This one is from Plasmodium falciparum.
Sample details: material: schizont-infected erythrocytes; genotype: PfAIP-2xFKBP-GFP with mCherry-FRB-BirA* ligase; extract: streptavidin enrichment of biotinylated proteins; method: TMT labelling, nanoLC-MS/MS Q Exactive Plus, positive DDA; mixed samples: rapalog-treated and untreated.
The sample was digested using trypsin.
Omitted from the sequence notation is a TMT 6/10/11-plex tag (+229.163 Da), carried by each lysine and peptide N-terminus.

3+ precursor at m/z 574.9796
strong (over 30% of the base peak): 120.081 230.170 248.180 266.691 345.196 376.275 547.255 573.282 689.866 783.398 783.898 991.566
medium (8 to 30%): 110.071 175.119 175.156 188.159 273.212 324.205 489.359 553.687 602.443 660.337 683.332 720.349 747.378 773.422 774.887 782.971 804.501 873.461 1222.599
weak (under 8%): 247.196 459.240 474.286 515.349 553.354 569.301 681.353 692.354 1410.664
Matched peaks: {"120.08": "imm F", "230.17": "cleaved tag", "266.69": "y2++", "324.21": "y3++", "345.20": "b1", "376.28": "y1", "459.24": "b2", "515.35": "y2-NH3", "569.30": "parent-NH3+++", "573.28": "b3", "681.35": "y9-NH3++", "689.87": "y9++", "692.35": "a4", "720.35": "b4", "873.46": "y5-NH3"}
Best candidate: N(deam)NNFLNEDRK (99%)
Molecular formula: C68[13C]8H121N19[15N]2O24 | Monoisotopic mass: 1721.9102 Da | Error: +3.9 ppm | Protein match: Tubulin gamma chain (PF3D7_0803700, Q8IAN7) | Location: 39-48 | Species: Plasmodium falciparum | Neutral mass: 1721.917 Da | Order not shown by the fragments: L5-E7